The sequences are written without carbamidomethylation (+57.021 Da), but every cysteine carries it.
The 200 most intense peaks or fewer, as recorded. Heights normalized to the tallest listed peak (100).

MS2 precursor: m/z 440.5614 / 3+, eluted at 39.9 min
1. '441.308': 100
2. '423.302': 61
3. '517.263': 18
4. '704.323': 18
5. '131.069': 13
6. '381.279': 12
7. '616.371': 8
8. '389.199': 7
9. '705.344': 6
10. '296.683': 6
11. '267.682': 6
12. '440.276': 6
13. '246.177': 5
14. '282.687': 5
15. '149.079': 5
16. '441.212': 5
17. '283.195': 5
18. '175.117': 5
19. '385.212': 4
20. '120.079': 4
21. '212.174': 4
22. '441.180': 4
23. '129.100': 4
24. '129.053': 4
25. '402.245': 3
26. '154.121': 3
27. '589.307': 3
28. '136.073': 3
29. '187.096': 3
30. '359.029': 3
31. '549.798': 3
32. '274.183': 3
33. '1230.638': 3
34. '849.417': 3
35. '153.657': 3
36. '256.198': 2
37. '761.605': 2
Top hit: FRGLDDVDQVR (confidence 0.99)
Molecular formula: C56H90N18O19 | Calculated monoisotopic mass: 1318.6630 Da | Precursor error: -0.4 ppm | Intensity explained: 17% | Bonds covered: 6 of 10 | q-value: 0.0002 | Residues whose order the peaks leave open: F1-D5
Matched peaks:
175.117: y1+ +R
274.183: y2+ +V
402.245: y3+ +Q
517.263: y4+ +D
589.307: b5+
704.323: b6+ +D
385.212: y3-NH3+
120.079: imm. F

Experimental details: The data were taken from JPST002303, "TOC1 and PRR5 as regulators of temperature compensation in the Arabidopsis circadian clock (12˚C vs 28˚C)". Sample from Arabidopsis thaliana. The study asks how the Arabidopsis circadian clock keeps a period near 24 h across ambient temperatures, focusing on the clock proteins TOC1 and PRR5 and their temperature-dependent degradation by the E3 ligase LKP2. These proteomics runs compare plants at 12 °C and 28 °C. Cleavage enzyme: trypsin. Acquired on Orbitrap Exploris 480 with HCD.